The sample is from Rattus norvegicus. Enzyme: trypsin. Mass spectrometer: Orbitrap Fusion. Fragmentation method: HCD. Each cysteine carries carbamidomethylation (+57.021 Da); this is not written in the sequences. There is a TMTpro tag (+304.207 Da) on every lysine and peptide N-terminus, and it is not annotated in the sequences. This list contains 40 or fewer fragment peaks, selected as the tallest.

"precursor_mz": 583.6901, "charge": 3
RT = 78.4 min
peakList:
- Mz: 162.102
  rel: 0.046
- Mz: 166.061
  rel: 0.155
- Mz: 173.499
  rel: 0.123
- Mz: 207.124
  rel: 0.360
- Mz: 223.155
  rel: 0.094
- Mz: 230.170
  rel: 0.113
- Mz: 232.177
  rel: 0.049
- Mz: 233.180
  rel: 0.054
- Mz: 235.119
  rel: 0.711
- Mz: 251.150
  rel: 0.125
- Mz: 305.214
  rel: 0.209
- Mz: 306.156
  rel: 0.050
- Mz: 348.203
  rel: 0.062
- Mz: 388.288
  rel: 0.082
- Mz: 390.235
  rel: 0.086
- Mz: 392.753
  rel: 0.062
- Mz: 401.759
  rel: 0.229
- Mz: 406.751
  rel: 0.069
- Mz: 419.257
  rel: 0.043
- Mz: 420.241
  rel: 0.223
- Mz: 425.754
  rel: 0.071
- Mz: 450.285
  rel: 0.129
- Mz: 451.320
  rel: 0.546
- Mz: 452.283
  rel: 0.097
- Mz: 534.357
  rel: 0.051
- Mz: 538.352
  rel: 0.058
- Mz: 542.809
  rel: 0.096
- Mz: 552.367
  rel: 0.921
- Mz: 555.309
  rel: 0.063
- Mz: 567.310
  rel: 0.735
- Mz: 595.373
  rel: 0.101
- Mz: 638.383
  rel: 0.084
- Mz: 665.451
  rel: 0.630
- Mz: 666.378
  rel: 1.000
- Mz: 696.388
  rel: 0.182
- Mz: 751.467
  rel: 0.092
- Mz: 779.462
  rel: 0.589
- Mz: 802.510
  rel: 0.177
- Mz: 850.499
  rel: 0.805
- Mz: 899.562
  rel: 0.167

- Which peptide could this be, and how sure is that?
  1. FDVLAPHLTK [firm, 99%]

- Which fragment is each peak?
  451.320 is y1, 552.367 is y2, 665.451 is y3, 802.510 is y4, 401.759 is y4++, 899.562 is y5, 450.285 is y5++, 452.283 is b1, 567.310 is b2, 666.378 is b3, 779.462 is b4, 850.499 is b5, 542.809 is b7++, 534.357 is y2-H2O, 392.753 is y4-H2O++, 638.383 is a3, 751.467 is a4, 207.124 is internal PH-CO, 223.155 is internal HL-CO, 235.119 is internal PH, 251.150 is internal HL, 306.156 is internal APH, 348.203 is internal PHL, 305.214 is intact tag

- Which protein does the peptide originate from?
  Unconventional myosin-XVIIIa (Myo18a, D3ZFD0), residues 1115 to 1124.

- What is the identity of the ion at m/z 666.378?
  The peak at m/z 666.378 comes from b3, that is, the first 3 residues (FDV), charge 1+.

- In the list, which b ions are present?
  b1, b2, b3, b4, b5 and b7.

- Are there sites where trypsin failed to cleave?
  It has none.